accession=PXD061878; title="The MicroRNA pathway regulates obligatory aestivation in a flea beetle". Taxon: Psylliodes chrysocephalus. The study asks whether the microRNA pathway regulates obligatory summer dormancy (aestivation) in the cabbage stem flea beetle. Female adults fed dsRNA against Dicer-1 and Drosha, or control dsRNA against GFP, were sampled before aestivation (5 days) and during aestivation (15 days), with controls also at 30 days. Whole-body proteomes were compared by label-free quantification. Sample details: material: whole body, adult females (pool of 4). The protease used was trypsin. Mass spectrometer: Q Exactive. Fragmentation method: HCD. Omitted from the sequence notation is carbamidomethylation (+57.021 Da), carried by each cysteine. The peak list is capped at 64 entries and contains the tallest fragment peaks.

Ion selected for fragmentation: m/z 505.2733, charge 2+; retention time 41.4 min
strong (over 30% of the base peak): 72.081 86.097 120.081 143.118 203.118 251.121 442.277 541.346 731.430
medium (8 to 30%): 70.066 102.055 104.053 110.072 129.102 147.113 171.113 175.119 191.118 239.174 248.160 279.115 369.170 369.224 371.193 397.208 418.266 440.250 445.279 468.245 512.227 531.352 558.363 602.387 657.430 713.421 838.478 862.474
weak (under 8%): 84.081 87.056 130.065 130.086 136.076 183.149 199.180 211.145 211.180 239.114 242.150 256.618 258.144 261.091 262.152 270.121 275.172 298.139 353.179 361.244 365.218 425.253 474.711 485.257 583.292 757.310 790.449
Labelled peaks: 147.113 y1, 248.160 y2, 361.244 y3, 418.266 y4, 531.352 y5, 602.387 y6, 731.430 y7, 862.474 y8, 279.115 b2, 129.102 y1-18, 130.086 y1-17, 713.421 y7-18, 251.121 a2, 242.150 int(ALG), 371.193 int(EALG), 84.081 imm. K-17, 86.097 imm. L/I, 102.055 imm. E, 104.053 imm. M, 120.081 imm. F
Best match: FMEALGITK (high, 99%)
Modifications: none; Error: +0.6 ppm; Share of listed intensity explained: 43%; Bonds covered: 8 of 8; From protein: AB hydrolase-1 domain-containing protein (PSYICH_LOCUS13468, A0A9P0D9W1); Position in protein: 116-124; Precursor neutral mass: 1008.532 Da; Residues the ladder does not order: none